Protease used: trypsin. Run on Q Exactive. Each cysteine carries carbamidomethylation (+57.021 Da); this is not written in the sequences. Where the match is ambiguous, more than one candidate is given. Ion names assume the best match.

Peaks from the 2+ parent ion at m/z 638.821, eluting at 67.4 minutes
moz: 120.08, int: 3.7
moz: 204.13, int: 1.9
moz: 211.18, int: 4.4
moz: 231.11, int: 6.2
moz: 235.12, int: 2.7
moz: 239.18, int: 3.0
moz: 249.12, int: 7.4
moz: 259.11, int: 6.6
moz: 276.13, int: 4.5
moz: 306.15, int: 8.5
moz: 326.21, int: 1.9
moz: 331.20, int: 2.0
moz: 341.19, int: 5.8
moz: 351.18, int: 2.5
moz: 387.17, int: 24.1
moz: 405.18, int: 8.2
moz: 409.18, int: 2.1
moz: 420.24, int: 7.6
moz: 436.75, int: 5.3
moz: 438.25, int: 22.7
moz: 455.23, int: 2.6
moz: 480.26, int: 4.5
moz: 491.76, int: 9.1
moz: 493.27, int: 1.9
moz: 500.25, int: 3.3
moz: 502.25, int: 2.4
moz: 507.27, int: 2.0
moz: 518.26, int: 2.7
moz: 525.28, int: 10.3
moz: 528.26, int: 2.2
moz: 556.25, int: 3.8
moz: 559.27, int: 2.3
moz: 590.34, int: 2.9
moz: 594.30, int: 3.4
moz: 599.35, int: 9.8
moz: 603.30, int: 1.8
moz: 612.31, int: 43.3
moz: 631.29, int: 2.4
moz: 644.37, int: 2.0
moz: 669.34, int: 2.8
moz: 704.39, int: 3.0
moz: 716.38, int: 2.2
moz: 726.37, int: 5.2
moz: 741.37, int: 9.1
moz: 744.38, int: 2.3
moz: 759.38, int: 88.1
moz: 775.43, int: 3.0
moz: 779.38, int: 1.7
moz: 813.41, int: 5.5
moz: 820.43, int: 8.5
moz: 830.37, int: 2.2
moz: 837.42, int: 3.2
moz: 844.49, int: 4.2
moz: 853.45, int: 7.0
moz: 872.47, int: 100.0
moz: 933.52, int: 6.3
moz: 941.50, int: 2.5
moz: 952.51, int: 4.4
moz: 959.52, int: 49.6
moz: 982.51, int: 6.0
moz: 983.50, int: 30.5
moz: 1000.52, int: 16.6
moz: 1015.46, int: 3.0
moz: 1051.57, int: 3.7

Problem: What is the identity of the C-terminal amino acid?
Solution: The residue is lysine (K).

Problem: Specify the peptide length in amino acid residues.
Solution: Length: 11 residues.

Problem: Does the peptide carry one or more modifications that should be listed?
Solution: Negative.

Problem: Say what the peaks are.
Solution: immonium F at 120.08 | y2 at 204.13 | PH internal at 235.12 | a2 at 249.12 | b2-H2O at 259.11 | FQ internal at 276.13 | y3 at 341.19 | b3-H2O at 387.17 | b3 at 405.18 | SSPH internal at 409.18 | y4-H2O at 420.24 | y4 at 438.25 | y9-H2O 2+ at 491.76 | b4-H2O at 500.25 | y5-H2O at 507.27 | b4 at 518.26 | y5 at 525.28 | b9-H2O 2+ at 528.26 | y6-H2O at 594.30 | y6 at 612.31 | y7-H2O at 741.37 | y7 at 759.38 | y8 at 872.47 | y9-H2O at 982.51 | y9-NH3 at 983.50 | y9 at 1000.52

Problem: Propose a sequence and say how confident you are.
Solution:
- EFQLFSSPHGK - 99%

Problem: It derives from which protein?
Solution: Serotransferrin (TF, P02787), residues 300 to 310.

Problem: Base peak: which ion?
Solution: m/z 872.47 represents y8, namely the last 8 residues (LFSSPHGK), charge 1+.

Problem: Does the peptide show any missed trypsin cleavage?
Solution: None present.